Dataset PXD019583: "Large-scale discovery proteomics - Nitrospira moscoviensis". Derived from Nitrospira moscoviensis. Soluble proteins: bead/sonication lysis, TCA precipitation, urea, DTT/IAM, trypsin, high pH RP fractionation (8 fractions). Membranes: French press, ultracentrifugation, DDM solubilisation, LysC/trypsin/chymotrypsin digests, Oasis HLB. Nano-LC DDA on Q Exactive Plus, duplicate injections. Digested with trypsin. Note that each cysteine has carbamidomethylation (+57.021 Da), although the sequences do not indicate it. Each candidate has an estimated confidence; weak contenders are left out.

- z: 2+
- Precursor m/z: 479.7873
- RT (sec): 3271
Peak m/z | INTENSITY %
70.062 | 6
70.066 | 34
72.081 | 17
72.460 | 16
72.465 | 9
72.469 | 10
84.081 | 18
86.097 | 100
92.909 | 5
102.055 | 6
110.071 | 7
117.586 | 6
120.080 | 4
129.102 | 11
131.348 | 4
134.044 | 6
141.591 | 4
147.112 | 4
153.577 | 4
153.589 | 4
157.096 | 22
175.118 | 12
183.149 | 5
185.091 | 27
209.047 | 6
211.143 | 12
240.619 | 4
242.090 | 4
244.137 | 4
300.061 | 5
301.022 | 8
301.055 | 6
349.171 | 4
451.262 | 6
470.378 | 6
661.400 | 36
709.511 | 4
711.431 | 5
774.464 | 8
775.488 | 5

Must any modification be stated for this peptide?
No.

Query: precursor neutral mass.
Using (m/z − 1.00728) × 2, the mass is 957.560 Da.

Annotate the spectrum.
  175.12 y1
  451.26 y3
  661.40 y5
  185.09 b2
  157.10 a2
  183.15 internal PL-CO
  211.14 internal PL
  70.07 imm P
  86.10 imm L/I

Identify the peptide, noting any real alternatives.
SPLPIYLR
ID confidence: very likely
Not ruled out: none close

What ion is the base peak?
The signal at m/z 86.097 corresponds to imm L/I, namely the immonium ion of leucine or isoleucine.

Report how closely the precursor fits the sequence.
A theoretical m/z of 479.7897 puts the error at -4.9 ppm.

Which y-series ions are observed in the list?
y1, y3 and y5.

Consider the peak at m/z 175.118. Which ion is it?
That peak, m/z 175.118, is y1: the last residue (R), charge 1+.